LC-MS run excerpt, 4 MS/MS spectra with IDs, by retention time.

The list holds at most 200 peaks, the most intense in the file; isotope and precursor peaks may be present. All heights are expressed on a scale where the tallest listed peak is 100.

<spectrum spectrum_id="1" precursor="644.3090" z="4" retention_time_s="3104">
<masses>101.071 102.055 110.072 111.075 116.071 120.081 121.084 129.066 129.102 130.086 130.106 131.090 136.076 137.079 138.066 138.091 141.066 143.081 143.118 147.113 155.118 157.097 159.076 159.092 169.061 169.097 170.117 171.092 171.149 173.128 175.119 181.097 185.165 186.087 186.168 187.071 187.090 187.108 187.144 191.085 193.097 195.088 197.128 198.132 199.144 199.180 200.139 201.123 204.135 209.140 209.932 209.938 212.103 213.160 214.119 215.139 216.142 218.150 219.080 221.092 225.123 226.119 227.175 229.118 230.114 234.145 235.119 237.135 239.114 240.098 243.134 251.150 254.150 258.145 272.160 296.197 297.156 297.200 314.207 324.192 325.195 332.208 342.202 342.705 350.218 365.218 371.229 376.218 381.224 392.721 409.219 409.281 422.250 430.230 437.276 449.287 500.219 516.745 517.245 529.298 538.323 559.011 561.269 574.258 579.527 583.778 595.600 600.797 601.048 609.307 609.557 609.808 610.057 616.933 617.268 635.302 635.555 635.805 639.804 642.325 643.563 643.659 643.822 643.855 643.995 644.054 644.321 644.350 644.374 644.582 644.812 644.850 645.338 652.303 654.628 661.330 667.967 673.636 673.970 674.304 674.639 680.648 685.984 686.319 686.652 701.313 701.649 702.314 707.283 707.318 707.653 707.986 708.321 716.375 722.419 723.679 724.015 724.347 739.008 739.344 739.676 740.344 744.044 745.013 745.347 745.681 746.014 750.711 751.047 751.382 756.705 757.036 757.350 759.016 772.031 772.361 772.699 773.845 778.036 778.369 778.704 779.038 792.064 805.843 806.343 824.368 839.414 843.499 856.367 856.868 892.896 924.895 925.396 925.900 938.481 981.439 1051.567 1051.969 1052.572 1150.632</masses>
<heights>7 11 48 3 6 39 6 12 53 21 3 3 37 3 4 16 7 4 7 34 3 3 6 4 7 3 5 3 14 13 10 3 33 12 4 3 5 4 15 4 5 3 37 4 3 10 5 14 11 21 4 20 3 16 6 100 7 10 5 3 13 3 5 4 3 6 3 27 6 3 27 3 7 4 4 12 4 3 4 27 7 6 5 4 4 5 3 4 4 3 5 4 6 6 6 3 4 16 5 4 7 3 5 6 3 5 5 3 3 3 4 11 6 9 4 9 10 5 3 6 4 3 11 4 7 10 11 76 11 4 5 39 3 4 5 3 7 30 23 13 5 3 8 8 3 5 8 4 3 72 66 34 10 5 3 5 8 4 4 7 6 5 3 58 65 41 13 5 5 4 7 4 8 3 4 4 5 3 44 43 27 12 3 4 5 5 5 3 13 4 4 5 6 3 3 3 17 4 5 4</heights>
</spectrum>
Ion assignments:
y1 +K 147.113
y2 +A 218.150
y3 +F 365.218
y5 +YN 642.325
y6 +D 757.350
y8 2+ +M[Oxidation]K 516.745
y9 2+ +D 574.258
y14 2+ 805.843
y15 2+ +T 856.367
y16 2+ +H 924.895
y16 3+ 616.933
y17 2+ +I 981.439
y17 3+ 654.628
y18 3+ +G 673.636
y19 3+ +T 707.318
y20 3+ +L 745.013
y20 4+ 559.011
y21 3+ +V 778.036
y21 4+ 583.778
b2 +EI 243.134
b3 +V 342.202
y1-H2O 129.102
y1-NH3 130.086
y2-H2O 200.139
y2-NH3 201.123
y6-H2O 739.344
y14-CH4SO 2+ 773.845
y15-CH4SO 2+ 824.368
y16-CH4SO 2+ 892.896
y19-NH3 2+ 1051.969
b2-H2O 225.123
b3-H2O 324.192
b4-H2O 437.276
b5-H2O 538.323
a1 102.055
a2 215.139
a3 314.207
prec-H2O 4+ 639.804
internal TG-H2O 141.066
internal TG 159.076
internal GE-H2O 169.061
internal IV-CO 185.165
internal GE 187.071
internal GY-CO 193.097
internal IV 213.160
internal GY 221.092
internal HT 239.114
internal IH 251.150
internal LTG-H2O 254.150
internal LTG 272.160
internal VLTG 371.229
internal TGIH 409.219
imm H 110.072
imm F 120.081
imm Y 136.076
imm H isotope 111.075
imm F isotope 121.084
y1-H2O isotope 130.106
y1-NH3 isotope 131.090
imm Y isotope 137.079
internal IV-CO isotope 186.168
a2 isotope 216.142
b3-H2O isotope 325.195
y8 2+ isotope 517.245
y16 3+ isotope 617.268
y18 3+ isotope 673.970
y18 3+ 2nd isotope 674.304
y18 3+ 3rd isotope 674.639
y19 3+ isotope 707.653
y19 3+ 2nd isotope 707.986
y19 3+ 3rd isotope 708.321
y6-H2O isotope 740.344
y20 3+ isotope 745.347
y20 3+ 2nd isotope 745.681
y20 3+ 3rd isotope 746.014
y21 3+ isotope 778.369
y21 3+ 2nd isotope 778.704
y21 3+ 3rd isotope 779.038
y14 2+ isotope 806.343
y15 2+ isotope 856.868
y16 2+ isotope 925.396
y16 2+ 2nd isotope 925.900
Candidates, best first:
1. EIVLTGIHTGGYGEDM[Oxidation]KDYNFAK (very strong)
Calculated monoisotopic mass: 2573.2108 Da
Precursor mass error: -1.5 ppm
Protein match: Threonylcarbamoyladenosine tRNA methylthiotransferase MtaB (mtaB, P54462)
Organism: Bacillus subtilis
Neutral mass: 2573.207 Da

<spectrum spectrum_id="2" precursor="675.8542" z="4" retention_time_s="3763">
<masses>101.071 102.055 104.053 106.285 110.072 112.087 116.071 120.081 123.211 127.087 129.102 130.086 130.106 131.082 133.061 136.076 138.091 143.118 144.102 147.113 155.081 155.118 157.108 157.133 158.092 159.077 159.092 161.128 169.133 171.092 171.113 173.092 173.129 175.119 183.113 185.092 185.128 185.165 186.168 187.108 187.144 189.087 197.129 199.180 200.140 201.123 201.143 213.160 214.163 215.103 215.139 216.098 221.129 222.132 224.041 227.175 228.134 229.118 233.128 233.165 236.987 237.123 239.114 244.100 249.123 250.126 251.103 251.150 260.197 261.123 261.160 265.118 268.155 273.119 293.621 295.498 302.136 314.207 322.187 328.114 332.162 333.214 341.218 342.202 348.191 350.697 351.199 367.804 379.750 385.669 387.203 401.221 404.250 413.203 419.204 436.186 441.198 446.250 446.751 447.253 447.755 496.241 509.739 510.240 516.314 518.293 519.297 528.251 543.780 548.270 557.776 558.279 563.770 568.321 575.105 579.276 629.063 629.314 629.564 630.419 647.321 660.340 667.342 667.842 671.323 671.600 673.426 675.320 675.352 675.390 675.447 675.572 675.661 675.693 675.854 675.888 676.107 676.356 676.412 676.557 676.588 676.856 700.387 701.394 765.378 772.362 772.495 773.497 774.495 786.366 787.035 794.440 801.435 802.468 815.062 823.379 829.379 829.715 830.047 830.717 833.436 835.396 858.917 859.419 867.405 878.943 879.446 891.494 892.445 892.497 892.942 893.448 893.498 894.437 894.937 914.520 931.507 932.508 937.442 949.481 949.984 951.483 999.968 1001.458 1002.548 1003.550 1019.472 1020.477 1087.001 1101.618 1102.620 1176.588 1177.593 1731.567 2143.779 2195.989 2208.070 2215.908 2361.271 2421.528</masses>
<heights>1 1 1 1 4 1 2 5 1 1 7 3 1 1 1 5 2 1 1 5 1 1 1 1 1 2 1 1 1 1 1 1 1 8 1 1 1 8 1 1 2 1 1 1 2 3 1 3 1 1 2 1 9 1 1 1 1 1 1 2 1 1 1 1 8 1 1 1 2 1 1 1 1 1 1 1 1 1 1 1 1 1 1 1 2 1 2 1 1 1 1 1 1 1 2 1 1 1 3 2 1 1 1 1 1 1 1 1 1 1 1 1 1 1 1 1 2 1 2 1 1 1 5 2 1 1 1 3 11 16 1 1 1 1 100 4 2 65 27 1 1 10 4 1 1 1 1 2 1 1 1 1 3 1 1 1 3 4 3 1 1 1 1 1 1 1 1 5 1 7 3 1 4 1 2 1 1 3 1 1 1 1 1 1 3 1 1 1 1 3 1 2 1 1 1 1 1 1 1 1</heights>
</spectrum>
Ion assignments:
y1 +K 147.113
y2 +I 260.197
y3 2+ +L 187.144
y6 +PDD 700.387
y6 2+ 350.697
y7 +T 801.435
y7 2+ 401.221
y8 +I 914.520
b2 +NL 228.134
b3 +L 341.218
y1-H2O 129.102
y1-NH3 130.086
a2 200.140
prec-NH3 4+ 671.600
prec 4+ 675.854
imm E 102.055
imm H 110.072
y1-H2O isotope 130.106
prec 4+ isotope 676.107
y6 isotope 701.394
Candidates, best first:
1. NLLTHTSGINGHIEGNGAITPDDLIK (strong)
Calculated monoisotopic mass: 2699.3879 Da
Precursor mass error: -0.1 ppm
Protein match: Putative penicillin-binding protein PbpX (pbpX, O31773)
Organism: Bacillus subtilis
Neutral mass: 2699.388 Da

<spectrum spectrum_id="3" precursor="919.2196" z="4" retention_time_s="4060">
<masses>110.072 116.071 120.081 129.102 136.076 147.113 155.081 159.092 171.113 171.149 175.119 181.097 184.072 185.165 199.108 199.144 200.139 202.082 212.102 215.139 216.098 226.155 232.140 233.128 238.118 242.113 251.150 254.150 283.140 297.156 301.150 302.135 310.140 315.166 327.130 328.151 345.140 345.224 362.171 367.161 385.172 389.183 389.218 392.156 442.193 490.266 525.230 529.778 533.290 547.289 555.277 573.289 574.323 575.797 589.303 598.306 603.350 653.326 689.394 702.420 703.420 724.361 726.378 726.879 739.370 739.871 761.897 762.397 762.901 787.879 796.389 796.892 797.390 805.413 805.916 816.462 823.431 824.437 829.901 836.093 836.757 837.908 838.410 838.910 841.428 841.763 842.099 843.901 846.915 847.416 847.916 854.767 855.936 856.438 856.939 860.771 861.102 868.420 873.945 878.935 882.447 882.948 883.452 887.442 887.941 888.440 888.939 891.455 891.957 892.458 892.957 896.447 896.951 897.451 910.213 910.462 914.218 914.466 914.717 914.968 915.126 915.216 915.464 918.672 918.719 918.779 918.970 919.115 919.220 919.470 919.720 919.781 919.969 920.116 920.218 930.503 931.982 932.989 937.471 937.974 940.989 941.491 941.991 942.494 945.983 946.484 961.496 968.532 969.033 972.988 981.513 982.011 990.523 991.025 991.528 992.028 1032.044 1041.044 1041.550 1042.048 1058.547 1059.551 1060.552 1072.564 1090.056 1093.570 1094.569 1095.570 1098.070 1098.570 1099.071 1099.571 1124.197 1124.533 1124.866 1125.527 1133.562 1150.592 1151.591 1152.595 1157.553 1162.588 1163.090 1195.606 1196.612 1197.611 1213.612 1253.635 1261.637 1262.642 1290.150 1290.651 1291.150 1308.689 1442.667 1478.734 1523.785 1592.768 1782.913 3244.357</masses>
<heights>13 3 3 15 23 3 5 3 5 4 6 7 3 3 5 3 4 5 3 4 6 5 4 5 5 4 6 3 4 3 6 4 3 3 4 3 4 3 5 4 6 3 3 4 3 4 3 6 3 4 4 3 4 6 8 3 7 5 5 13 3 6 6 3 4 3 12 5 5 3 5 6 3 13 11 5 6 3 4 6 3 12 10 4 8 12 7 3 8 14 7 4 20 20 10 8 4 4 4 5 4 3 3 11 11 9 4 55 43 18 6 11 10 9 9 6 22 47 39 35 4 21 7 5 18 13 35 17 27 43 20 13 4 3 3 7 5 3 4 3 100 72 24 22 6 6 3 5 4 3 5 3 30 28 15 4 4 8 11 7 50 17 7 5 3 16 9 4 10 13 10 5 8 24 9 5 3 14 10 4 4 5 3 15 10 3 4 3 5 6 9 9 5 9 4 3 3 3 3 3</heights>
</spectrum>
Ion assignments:
y1 +R 175.119
y2 +G 232.140
y3 +I 345.224
y7 689.394
y24 2+ 1262.642
b2 +KP 226.155
b3 +Y 389.218
b4 +T 490.266
b5 +L 603.350
b6 +V 702.420
b7 +N 816.462
b8 +N 930.503
b9 +Y 1093.570
b9 2+ 547.289
b10 +G 1150.592
b10 2+ 575.797
b13 2+ +PTE 739.370
b14 2+ +N 796.389
b15 2+ +T 846.915
b16 2+ +V 896.447
b17 2+ +V 945.983
b18 2+ +A 981.513
y21-H2O 2+ 1090.056
y24-H2O 2+ 1253.635
b10-NH3 1133.562
b14-NH3 2+ 787.879
b15-H2O 2+ 837.908
b16-H2O 2+ 887.442
b17-NH3 2+ 937.471
b18-NH3 2+ 972.988
prec-H2O 4+ 914.717
prec 4+ 919.220
internal NTV-H2O 297.156
internal PTE-H2O 310.140
internal NTV 315.166
internal TEN-H2O 327.130
internal PTE 328.151
internal TEN 345.140
internal PYT 362.171
internal GPTE 385.172
internal NNY 392.156
internal PTEN 442.193
internal PYTLV 574.323
imm H 110.072
imm Y 136.076
b6 isotope 703.420
b13 2+ isotope 739.871
b14 2+ isotope 796.892
b14 2+ 2nd isotope 797.390
b15-H2O 2+ isotope 838.410
b15-H2O 2+ 2nd isotope 838.910
b15 2+ isotope 847.416
b15 2+ 2nd isotope 847.916
b16-H2O 2+ isotope 887.941
b16-H2O 2+ 2nd isotope 888.440
b16-H2O 2+ 3rd isotope 888.939
b16 2+ isotope 896.951
b16 2+ 2nd isotope 897.451
prec-H2O 4+ isotope 914.968
prec-H2O 4+ 2nd isotope 915.216
prec-H2O 4+ 3rd isotope 915.464
prec 4+ isotope 919.470
prec 4+ 2nd isotope 919.720
prec 4+ 3rd isotope 919.969
b17-NH3 2+ isotope 937.974
b17 2+ isotope 946.484
b18 2+ isotope 982.011
b9 isotope 1094.569
b9 2nd isotope 1095.570
b10 isotope 1151.591
b10 2nd isotope 1152.595
Candidates, best first:
1. KPYTLVNNYGPTENTVVATSTEIHPEEGSLSIGR (strong)
Calculated monoisotopic mass: 3672.8271 Da
Precursor mass error: +6.0 ppm
Protein match: Surfactin non-ribosomal peptide synthetase SrfAB (srfAB, A0AC62A3U2)
Organism: Bacillus subtilis
Neutral mass: 3672.849 Da

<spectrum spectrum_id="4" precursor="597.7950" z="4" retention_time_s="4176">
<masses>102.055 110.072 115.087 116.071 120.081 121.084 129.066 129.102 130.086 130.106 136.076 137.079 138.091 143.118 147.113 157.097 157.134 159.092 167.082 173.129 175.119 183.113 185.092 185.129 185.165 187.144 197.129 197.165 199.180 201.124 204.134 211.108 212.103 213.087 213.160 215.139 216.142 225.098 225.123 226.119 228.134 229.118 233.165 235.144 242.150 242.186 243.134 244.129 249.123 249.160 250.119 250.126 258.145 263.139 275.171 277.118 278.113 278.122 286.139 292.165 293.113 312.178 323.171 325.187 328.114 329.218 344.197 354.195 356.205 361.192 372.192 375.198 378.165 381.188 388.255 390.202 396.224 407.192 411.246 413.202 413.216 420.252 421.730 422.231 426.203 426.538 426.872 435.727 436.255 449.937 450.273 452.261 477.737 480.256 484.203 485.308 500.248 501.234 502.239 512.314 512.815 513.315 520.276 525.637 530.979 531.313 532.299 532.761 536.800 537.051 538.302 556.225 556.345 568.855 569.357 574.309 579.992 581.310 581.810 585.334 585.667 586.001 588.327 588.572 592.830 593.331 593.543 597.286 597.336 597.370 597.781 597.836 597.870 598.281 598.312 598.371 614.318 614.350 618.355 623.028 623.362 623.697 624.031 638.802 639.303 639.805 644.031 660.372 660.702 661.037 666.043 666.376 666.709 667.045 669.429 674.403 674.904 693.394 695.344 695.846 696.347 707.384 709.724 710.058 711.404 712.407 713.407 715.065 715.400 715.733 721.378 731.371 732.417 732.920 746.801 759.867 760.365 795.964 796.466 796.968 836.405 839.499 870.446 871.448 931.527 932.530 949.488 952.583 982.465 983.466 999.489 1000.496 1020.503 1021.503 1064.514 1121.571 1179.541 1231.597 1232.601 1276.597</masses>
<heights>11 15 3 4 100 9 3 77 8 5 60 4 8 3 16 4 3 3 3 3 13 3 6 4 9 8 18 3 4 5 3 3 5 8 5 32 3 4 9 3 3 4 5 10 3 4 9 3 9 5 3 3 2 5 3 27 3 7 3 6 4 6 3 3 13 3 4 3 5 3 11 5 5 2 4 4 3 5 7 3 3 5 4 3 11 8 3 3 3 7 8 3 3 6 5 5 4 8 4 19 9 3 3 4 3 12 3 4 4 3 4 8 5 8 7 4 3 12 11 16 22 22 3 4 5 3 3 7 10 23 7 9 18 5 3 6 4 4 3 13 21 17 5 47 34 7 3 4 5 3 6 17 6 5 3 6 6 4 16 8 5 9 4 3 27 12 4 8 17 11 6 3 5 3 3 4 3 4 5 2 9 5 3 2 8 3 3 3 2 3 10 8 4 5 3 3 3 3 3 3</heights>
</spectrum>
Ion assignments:
y1 +R 175.119
y2 +H 312.178
y3 +V 411.246
y4 +Y 574.309
y5 +F 721.378
y5 2+ 361.192
y6 +D 836.405
y7 +L 949.488
y8 +D 1064.514
y8 2+ 532.761
y9 +D 1179.541
y10 +P 1276.597
y10 2+ 638.802
y10 3+ 426.203
y11 2+ +L 695.344
y12 2+ +E 759.867
b2 +GV 157.097
b3 +S 244.129
b4 +H 381.188
b5 +V 480.256
b7 +IN 707.384
b7 2+ 354.195
b8 +Y 870.446
b8 2+ 435.727
b9 +E 999.489
b9 2+ 500.248
b3-H2O 226.119
b9-NH3 982.465
a2 129.102
a5 452.261
prec-NH3 4+ 593.543
internal PDD 328.114
internal PDDLD 556.225
imm E 102.055
imm H 110.072
imm F 120.081
imm Y 136.076
imm F isotope 121.084
a2 isotope 130.106
imm Y isotope 137.079
y10 3+ isotope 426.538
y10 3+ 2nd isotope 426.872
y10 2+ isotope 639.303
y10 2+ 2nd isotope 639.805
y11 2+ isotope 695.846
y11 2+ 2nd isotope 696.347
y12 2+ isotope 760.365
b8 isotope 871.448
b9-NH3 isotope 983.466
b9 isotope 1000.496
Candidates, best first:
1. GVSHVINYELPDDLDFYVHR (very strong)
Calculated monoisotopic mass: 2387.1546 Da
Precursor mass error: -1.6 ppm
Protein match: DEAD-box ATP-dependent RNA helicase CshB (cshB, P54475)
Organism: Bacillus subtilis
Neutral mass: 2387.151 Da

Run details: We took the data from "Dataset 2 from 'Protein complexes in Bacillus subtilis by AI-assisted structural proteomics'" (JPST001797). Taxonomy: Bacillus subtilis subsp. subtilis str. 168. Recorded for this sample: strain: 168; material: cell debris (insoluble fraction); treatment: in-cell crosslinking with DSSO; fraction: SCX 09. The peptides result from digestion with trypsin. The instrument was Q Exactive HF.